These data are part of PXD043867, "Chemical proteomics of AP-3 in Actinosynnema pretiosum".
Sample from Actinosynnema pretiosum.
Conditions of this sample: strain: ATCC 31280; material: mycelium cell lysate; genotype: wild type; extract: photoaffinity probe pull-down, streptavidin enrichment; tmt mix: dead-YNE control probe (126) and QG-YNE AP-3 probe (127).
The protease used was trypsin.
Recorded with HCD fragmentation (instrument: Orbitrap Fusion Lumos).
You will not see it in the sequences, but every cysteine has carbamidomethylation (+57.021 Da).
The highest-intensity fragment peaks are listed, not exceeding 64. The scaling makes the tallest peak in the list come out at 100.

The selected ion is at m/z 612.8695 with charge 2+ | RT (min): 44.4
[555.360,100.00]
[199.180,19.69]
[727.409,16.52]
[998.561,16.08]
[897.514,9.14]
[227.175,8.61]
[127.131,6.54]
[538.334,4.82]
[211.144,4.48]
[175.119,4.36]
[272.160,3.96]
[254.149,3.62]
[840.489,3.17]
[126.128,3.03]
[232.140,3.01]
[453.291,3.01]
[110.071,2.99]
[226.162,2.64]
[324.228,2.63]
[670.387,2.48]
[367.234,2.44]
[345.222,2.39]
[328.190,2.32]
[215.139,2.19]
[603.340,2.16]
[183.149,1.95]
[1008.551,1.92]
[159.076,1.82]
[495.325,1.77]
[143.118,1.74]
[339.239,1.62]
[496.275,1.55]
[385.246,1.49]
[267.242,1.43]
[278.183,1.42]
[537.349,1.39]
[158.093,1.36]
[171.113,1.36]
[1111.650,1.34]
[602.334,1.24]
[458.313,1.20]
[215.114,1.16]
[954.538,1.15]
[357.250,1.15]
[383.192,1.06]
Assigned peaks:
y1 +R: 175.119
y2 +G: 232.140
y3 +L: 345.222
y4 +L: 458.313
y7 +GDP: 727.409
y8 +I: 840.489
y9 +G: 897.514
y10 +T: 998.561
y11 +L: 1111.650
b2 +LL: 227.175
b4 +TG: 385.246
b6 +IG: 555.360
b7 +D: 670.387
y1-NH3: 158.093
y2-NH3: 215.114
y5-NH3: 538.334
b4-H2O: 367.234
b6-H2O: 537.349
a2: 199.180
a4: 357.250
GI-CO internal: 143.118
TG internal: 159.076
GI internal: 171.113
PL-CO internal: 183.149
PL internal: 211.144
LT internal: 215.139
LTG-H2O internal: 254.149
LTG internal: 272.160
PLL internal: 324.228
IGDP internal: 383.192
Peptide: LLTGIGDPLLGR (firm, 99%)
Modified residues: none | Elemental formula: C55H97N15O16 | Calculated mass: 1223.7238 Da | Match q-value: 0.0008 | Source protein: Probable adenylyltransferase/sulfurtransferase MoeZ (moeZ, A0AA45LDB7) | Location: 225-236 | Species: Actinosynnema pretiosum | Neutral mass: 1223.724 Da | Stretches of unproven order: none